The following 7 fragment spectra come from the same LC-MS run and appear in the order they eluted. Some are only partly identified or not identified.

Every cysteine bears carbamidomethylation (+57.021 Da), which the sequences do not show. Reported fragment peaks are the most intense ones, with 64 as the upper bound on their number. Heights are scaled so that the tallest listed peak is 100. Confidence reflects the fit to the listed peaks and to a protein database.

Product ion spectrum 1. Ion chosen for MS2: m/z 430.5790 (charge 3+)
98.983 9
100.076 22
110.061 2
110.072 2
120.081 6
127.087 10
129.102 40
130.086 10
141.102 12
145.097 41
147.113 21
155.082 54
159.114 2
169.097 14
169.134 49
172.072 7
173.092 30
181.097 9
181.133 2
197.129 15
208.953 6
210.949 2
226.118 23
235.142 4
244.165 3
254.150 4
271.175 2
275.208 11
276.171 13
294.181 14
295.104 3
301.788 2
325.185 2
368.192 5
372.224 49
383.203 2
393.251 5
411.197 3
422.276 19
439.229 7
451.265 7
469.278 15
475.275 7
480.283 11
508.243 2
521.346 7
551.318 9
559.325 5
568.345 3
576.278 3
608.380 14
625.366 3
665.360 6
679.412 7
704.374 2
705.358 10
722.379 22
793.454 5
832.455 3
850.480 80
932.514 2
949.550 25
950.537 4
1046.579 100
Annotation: no assignments
Putative peptide: unidentified

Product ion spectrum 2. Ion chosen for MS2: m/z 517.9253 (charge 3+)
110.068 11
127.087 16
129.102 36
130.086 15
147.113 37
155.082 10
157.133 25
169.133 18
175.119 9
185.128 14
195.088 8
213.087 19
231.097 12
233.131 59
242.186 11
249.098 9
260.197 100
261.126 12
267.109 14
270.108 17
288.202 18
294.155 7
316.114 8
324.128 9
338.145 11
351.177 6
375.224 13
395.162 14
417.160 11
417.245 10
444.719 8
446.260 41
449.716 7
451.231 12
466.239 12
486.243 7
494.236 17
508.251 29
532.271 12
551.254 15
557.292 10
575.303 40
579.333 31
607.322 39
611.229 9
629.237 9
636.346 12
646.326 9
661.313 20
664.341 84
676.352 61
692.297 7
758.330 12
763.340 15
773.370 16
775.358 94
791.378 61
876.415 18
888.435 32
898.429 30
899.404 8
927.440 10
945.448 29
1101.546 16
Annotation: y1 at 147.113 | y2 at 260.197 | y3 at 375.224 | y4 at 446.260 | y5 at 575.303 | y6 at 676.352 | y7 at 791.378 | y8 at 888.435 | y8^2+ at 444.719 | y9 at 945.448 | y11 at 1101.546 | b2 at 185.128 | b4 at 451.231 | b5 at 508.251 | b6 at 607.322 | b7 at 664.341 | b9 at 876.415 | y1-H2O at 129.102 | y1-NH3 at 130.086 | y2-H2O at 242.186 | y5-H2O at 557.292 | y7-H2O at 773.370 | y9-H2O at 927.440 | b7-H2O at 646.326 | a2 at 157.133 | a7 at 636.346 | internal-GP-CO at 127.087 | internal-GP at 155.082 | internal-HG at 195.088 | internal-PD at 213.087 | internal-TE at 231.097 | internal-EH-H2O at 249.098 | internal-EH at 267.109 | internal-GPD at 270.108 | internal-HGV at 294.155 | internal-EAD at 316.114 | internal-EHG at 324.128 | internal-AEH at 338.145 | internal-HGVG at 351.177 | internal-DTEA at 417.160 | internal-PDTEAD at 629.237
Putative peptide: LAEHGVGPDTEADLK [0.99]
Error: -2.3 ppm; Protein match: DUF6604 domain-containing protein (SMACR_00693, A0A8S8ZWS8); Location: 136-150

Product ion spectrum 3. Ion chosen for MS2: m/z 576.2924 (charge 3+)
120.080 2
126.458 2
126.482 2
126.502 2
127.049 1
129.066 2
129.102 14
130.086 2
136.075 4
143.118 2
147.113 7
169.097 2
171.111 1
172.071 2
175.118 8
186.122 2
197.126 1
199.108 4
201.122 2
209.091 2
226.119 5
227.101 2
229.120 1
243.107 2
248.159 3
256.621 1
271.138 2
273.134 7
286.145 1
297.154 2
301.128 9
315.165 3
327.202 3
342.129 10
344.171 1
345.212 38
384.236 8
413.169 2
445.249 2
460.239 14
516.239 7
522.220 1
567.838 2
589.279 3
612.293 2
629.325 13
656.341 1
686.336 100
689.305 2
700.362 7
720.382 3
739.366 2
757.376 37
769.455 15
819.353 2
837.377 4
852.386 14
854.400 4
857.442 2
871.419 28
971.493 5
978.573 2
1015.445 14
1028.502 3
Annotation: y1 at 147.113 | y2 at 248.159 | y3 at 345.212 | y4 at 460.239 | y5 at 589.279 | y6 at 686.336 | b3 at 315.165 | b5 at 516.239 | b6 at 629.325 | b7 at 700.362 | b8 at 757.376 | b9 at 871.419 | y1-H2O at 129.102 | y1-NH3 at 130.086 | y3-H2O at 327.202 | y5-H2O^2+ at 286.145 | b2-H2O at 226.119 | b2-NH3 at 227.101 | b3-H2O at 297.154 | b6-NH3 at 612.293 | b8-H2O at 739.366 | b9-NH3 at 854.400 | internal-AG at 129.066 | internal-VA-CO at 143.118 | internal-AP at 169.097 | internal-VA at 171.111 | internal-GN at 172.071 | internal-PT at 199.108 | internal-AGN at 243.107 | internal-GNV at 271.138 | internal-PED at 342.129
Putative peptide: DKASNLAGNVAPEDPTK [0.99]
Error: +1.2 ppm; Protein match: HIG1 domain-containing protein (SMACR_07384, A0A8S8ZK36); Location: 177-193

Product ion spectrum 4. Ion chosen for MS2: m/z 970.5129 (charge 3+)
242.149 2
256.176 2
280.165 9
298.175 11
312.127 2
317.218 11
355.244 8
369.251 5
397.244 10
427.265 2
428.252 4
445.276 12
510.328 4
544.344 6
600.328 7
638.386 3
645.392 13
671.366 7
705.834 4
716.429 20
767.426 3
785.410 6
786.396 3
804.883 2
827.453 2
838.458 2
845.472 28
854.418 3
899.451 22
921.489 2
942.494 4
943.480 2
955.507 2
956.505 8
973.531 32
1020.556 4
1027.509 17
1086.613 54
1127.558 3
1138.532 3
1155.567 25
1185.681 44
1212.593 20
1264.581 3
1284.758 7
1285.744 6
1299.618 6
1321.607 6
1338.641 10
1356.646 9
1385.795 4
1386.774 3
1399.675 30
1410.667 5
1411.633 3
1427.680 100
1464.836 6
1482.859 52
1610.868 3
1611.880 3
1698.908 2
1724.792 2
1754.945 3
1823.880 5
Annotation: y3 at 317.218 | y4 at 445.276 | y5 at 544.344 | y6 at 645.392 | y7 at 716.429 | y8 at 845.472 | y9 at 973.531 | y10 at 1086.613 | y11 at 1185.681 | y12 at 1284.758 | y13 at 1385.795 | y14 at 1482.859 | b2 at 256.176 | b3 at 355.244 | b6 at 600.328 | b7 at 671.366 | b8 at 785.410 | b9 at 899.451 | b11 at 1027.509 | b12 at 1155.567 | b13 at 1212.593 | b14 at 1299.618 | b15 at 1356.646 | b16 at 1427.680 | y4-H2O at 427.265 | y4-NH3 at 428.252 | y9-NH3 at 956.505 | y14-H2O at 1464.836 | b12-NH3 at 1138.532 | b15-H2O at 1338.641 | b16-NH3^2+ at 705.834 | b18-NH3^2+ at 804.883 | b19-NH3^2+ at 854.418 | internal-LQ at 242.149 | internal-PTV-H2O at 280.165 | internal-PTV at 298.175 | internal-PTVV at 397.244 | internal-PTVVL at 510.328 | internal-PTVVLQ at 638.386
Putative peptide: RVVGGMANNAGQGSGAPTVVLQEATVQGLK [0.99]
Error: -0.7 ppm; Protein match: Mitochondrial-processing peptidase subunit alpha (SMACR_00087, A0A8S8ZDQ6); Location: 526-555

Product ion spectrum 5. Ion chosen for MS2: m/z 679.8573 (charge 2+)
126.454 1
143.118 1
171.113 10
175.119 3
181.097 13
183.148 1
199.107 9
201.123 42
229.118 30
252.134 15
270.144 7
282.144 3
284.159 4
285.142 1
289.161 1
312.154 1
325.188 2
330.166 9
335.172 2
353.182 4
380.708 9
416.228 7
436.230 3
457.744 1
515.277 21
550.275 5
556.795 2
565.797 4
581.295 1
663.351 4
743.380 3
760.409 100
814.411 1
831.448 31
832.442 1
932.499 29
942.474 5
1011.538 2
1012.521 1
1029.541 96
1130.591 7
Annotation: y1 at 175.119 | y2 at 289.161 | y3 at 436.230 | y4 at 550.275 | y5 at 663.351 | y6 at 760.409 | y6^2+ at 380.708 | y7 at 831.448 | y7^2+ at 416.228 | y8 at 932.499 | y9 at 1029.541 | y9^2+ at 515.277 | y10 at 1130.591 | y10^2+ at 565.797 | b2 at 229.118 | b3 at 330.166 | y6-NH3 at 743.380 | y8-H2O^2+ at 457.744 | y9-H2O at 1011.538 | y9-NH3 at 1012.521 | y10-H2O^2+ at 556.795 | b3-H2O at 312.154 | b6-H2O at 581.295 | a2 at 201.123 | internal-TP-CO at 171.113 | internal-TP-H2O at 181.097 | internal-TP at 199.107 | internal-PTA-H2O at 252.134 | internal-PTA at 270.144 | internal-PLN at 325.188
Putative peptide: DITPTAPLNFNR [0.99]
Error: +0.8 ppm; Protein match: Uncharacterized protein (SMACR_06809, A0A8S8ZNV3); Location: 611-622

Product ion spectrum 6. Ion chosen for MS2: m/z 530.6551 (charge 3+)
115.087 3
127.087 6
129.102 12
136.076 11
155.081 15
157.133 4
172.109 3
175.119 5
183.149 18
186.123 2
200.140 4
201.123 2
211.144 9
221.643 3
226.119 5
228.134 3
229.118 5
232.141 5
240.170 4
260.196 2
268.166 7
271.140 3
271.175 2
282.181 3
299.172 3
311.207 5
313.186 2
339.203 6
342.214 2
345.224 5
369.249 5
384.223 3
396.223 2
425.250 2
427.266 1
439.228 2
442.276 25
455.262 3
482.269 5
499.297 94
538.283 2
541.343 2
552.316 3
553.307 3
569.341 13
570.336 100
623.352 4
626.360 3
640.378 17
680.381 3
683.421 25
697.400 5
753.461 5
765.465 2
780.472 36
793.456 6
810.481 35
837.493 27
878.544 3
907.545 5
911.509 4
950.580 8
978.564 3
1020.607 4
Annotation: y1 at 175.119 | y2 at 232.141 | y3 at 345.224 | y4 at 442.276 | y4^2+ at 221.643 | y5 at 499.297 | y6 at 570.336 | y7 at 683.421 | y8 at 780.472 | y9 at 837.493 | y10 at 950.580 | b2 at 186.123 | b4 at 342.214 | b6 at 569.341 | b7 at 640.378 | b8 at 753.461 | b9 at 810.481 | b10 at 907.545 | y4-NH3 at 425.250 | y5-NH3 at 482.269 | y6-NH3 at 553.307 | b3-NH3 at 226.119 | b5-NH3 at 439.228 | b6-NH3 at 552.316 | b7-NH3 at 623.352 | b9-NH3 at 793.456 | a6 at 541.343 | internal-GP-CO at 127.087 | internal-GP at 155.081 | internal-PL-CO at 183.149 | internal-NI-CO at 200.140 | internal-PL at 211.144 | internal-NI at 228.134 | internal-LGP at 268.166 | internal-GVN at 271.140 | internal-PLA at 282.181 | internal-NIA at 299.172 | internal-ALGP at 339.203 | internal-GVNI at 384.223
Putative peptide: GKGVNIALGPLAGPLGR [0.98]
Error: +1.4 ppm; Protein match: beta-glucosidase (SMACR_03290, A0A8S9A298); Location: 194-210

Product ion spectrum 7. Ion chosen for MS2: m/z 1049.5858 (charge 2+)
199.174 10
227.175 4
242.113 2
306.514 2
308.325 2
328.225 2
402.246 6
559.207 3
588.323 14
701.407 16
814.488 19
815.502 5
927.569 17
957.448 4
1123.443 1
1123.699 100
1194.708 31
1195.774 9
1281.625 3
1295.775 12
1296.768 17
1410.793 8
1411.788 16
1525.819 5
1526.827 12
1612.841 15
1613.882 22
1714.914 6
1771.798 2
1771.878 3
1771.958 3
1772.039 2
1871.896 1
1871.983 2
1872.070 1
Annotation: y3 at 402.246 | y4 at 588.323 | y5 at 701.407 | y6 at 814.488 | y7 at 927.569 | y9 at 1123.699 | y11 at 1295.775 | y12 at 1410.793 | y13 at 1525.819 | y14 at 1612.841 | y17 at 1871.983 | b2 at 227.175 | b3 at 328.225 | b10-H2O at 957.448 | y11 iso1 at 1296.768
Putative peptide: LLTGTSDDTAPVILLWNLR [0.99]
Error: +4.8 ppm; Protein match: Protein transport protein SEC31 (SMACR_06728, A0A8S8ZL78); Location: 222-240

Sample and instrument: This sample is of Sordaria macrospora origin. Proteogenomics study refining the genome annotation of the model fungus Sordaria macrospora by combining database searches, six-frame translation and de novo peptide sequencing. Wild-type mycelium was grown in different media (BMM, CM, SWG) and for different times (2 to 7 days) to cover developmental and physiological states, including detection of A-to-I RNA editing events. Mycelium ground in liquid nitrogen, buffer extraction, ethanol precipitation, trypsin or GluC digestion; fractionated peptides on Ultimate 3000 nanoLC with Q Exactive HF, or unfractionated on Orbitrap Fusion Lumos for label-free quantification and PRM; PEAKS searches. Recorded for this sample: strain: R19027 (wild type); genotype: wild type; genome: PRJNA391581; material: mycelium; time: 7 days; medium: BMM liquid medium; method: trypsin digestion, pH 8. The enzyme used for digestion was trypsin.